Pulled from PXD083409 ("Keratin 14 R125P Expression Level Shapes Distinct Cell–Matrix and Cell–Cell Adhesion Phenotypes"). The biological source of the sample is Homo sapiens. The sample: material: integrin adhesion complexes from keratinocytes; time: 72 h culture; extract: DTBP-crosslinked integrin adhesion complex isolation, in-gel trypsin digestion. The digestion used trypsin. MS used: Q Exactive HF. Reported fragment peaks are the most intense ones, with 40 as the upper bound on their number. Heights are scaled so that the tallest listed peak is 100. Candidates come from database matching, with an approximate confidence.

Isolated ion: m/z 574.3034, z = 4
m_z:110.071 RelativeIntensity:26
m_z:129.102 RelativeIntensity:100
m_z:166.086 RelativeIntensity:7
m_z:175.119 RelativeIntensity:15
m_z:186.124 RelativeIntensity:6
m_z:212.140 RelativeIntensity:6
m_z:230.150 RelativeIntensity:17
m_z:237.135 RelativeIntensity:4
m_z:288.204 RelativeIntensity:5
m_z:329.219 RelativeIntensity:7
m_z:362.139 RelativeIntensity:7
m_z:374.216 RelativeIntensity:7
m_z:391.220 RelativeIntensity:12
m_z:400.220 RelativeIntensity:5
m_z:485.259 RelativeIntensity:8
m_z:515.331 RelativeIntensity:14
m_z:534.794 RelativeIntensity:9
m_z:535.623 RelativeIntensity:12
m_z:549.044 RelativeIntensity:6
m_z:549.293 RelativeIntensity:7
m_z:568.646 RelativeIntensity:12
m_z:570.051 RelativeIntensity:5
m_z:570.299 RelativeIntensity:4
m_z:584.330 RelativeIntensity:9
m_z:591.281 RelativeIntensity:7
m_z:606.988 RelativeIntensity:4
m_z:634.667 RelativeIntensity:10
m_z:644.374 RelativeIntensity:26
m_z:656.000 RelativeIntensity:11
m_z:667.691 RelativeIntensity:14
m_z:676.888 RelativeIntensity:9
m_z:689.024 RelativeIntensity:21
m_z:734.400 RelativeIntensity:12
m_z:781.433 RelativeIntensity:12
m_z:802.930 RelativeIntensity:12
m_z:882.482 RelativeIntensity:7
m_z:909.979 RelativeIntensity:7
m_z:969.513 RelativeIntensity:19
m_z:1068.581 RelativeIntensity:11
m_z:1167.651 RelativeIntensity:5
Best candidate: TKVM[Oxidation]DVHDGKVVSTHEQVLR, 0.99
PTMs: oxidation on M4 | Error: -0.2 ppm | Matched intensity: 72% | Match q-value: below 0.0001 | Protein match: Keratin, type I cytoskeletal 14 (KRT14, P02533) | Organism: Homo sapiens | Measured neutral mass: 2293.184 Da | Order not shown by the fragments: G9-K10, Q17-V18
Fragment ions:
m_z:110.071 RelativeIntensity:26 annotation:imm H
m_z:129.102 RelativeIntensity:100 annotation:?
m_z:166.086 RelativeIntensity:7 annotation:?
m_z:175.119 RelativeIntensity:15 annotation:y1
m_z:186.124 RelativeIntensity:6 annotation:internal GK
m_z:212.140 RelativeIntensity:6 annotation:b2-H2O
m_z:230.150 RelativeIntensity:17 annotation:b2
m_z:237.135 RelativeIntensity:4 annotation:internal VH
m_z:288.204 RelativeIntensity:5 annotation:y2
m_z:329.219 RelativeIntensity:7 annotation:b3
m_z:362.139 RelativeIntensity:7 annotation:internal VM[Oxidation]D
m_z:374.216 RelativeIntensity:7 annotation:?
m_z:391.220 RelativeIntensity:12 annotation:y6^2
m_z:400.220 RelativeIntensity:5 annotation:internal DGKV
m_z:485.259 RelativeIntensity:8 annotation:y8^2
m_z:515.331 RelativeIntensity:14 annotation:y4
m_z:534.794 RelativeIntensity:9 annotation:y9^2
m_z:535.623 RelativeIntensity:12 annotation:y14^3
m_z:549.044 RelativeIntensity:6 annotation:y19^4
m_z:549.293 RelativeIntensity:7 annotation:y19^4 M+1
m_z:568.646 RelativeIntensity:12 annotation:y15^3
m_z:570.051 RelativeIntensity:5 annotation:parent-NH3^4
m_z:570.299 RelativeIntensity:4 annotation:parent-NH3^4 M+1
m_z:584.330 RelativeIntensity:9 annotation:y10^2
m_z:591.281 RelativeIntensity:7 annotation:b5
m_z:606.988 RelativeIntensity:4 annotation:y16^3
m_z:634.667 RelativeIntensity:10 annotation:?
m_z:644.374 RelativeIntensity:26 annotation:y5
m_z:656.000 RelativeIntensity:11 annotation:y17^3
m_z:667.691 RelativeIntensity:14 annotation:?
m_z:676.888 RelativeIntensity:9 annotation:y12^2
m_z:689.024 RelativeIntensity:21 annotation:y18^3
m_z:734.400 RelativeIntensity:12 annotation:y13^2
m_z:781.433 RelativeIntensity:12 annotation:y6
m_z:802.930 RelativeIntensity:12 annotation:y14^2
m_z:882.482 RelativeIntensity:7 annotation:y7
m_z:909.979 RelativeIntensity:7 annotation:y16^2
m_z:969.513 RelativeIntensity:19 annotation:y8
m_z:1068.581 RelativeIntensity:11 annotation:y9
m_z:1167.651 RelativeIntensity:5 annotation:y10